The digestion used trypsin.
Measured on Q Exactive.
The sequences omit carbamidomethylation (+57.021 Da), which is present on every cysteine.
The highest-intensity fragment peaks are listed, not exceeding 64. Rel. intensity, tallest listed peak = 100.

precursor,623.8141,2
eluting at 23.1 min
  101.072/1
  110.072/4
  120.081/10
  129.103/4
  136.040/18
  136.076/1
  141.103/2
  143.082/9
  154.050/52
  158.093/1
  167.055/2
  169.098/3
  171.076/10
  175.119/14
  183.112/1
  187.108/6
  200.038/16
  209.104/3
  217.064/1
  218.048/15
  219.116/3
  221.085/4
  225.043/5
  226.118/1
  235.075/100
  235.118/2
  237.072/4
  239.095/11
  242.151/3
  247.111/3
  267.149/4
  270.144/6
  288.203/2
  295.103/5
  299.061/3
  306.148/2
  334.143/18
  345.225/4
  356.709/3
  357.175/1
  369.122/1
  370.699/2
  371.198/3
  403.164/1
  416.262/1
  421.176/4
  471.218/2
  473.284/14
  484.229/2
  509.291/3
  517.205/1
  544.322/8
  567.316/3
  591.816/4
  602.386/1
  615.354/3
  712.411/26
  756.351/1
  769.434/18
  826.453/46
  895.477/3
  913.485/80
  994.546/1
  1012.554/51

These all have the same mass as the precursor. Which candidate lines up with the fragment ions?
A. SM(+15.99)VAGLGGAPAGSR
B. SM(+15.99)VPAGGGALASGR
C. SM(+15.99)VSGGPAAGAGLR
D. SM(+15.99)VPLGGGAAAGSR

Candidate C.

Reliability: near certain, 99%
Peak assignments:
141.10	PA-CO internal
143.08	AA internal
158.09	y1-NH3
169.10	PA internal
171.08	b2-CH4SO
175.12	y1
187.11	VS internal
217.06	b2-H2O
219.12	M(+15.99)V-CO internal
226.12	GPA internal
235.08	b2
242.15	AGL internal
247.11	M(+15.99)V internal
270.14	b3-CH4SO
288.20	y2
306.15	a3
334.14	b3
345.23	y3
356.71	y8 2+
357.18	b4-CH4SO
403.16	b4-H2O
416.26	y4
421.18	b4
471.22	b6-CH4SO
473.28	y5
517.21	b6-H2O
544.32	y6
591.82	precursor-CH4SO 2+
615.35	y7
712.41	y8
769.43	y9
826.45	y10
895.48	y11-H2O
913.49	y11
994.55	y12-H2O
1012.55	y12